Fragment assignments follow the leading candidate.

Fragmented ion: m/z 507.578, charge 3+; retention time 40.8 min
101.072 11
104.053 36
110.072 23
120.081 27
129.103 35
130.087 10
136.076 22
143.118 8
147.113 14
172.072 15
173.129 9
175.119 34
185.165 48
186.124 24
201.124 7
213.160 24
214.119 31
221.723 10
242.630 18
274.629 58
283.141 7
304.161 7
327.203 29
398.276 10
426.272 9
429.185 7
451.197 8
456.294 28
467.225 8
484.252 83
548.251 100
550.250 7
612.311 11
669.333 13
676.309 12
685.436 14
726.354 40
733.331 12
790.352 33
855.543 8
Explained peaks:
175.119 → y1 +R
304.161 → y2 +E
451.197 → y3 +M(+15.99)
548.251 → y4 +P
274.629 → y4++
676.309 → y6 +GA
733.331 → y7 +G
790.352 → y8 +G
213.160 → b2 +LV
327.203 → b3 +N
426.272 → b4 +V
484.252 → y4-CH4SO
242.630 → y4-CH4SO++
612.311 → y6-CH4SO
669.333 → y7-CH4SO
726.354 → y8-CH4SO
185.165 → a2
398.276 → a4
172.072 → int GGG
186.124 → int VN-CO
214.119 → int VN
283.141 → int GGAP
104.053 → imm(M)
Sequences that fit:
* LVNVSSMGGGAPM(+15.99)ER (99%)
Formula: C61H105N19O22S2
Matched intensity: 73%
Backbone bonds with an ion: 10 of 14
Protein match: 17-beta-hydroxysteroid dehydrogenase type 2 (HSD17B2, P37059)
Residues: 214-228
Organism: Homo sapiens
Neutral mass: 1519.712 Da
Residues whose order the peaks leave open: L1-V2, S5-M7, G10-A11

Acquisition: The sample is from Homo sapiens. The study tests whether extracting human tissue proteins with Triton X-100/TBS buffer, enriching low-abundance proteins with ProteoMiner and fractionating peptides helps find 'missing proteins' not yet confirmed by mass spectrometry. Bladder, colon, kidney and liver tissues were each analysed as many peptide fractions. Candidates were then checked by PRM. Sample details: material: bladder tissue; method: LC-MS/MS, Q Exactive HF. Proteins were digested with trypsin. The method of fragmentation was HCD.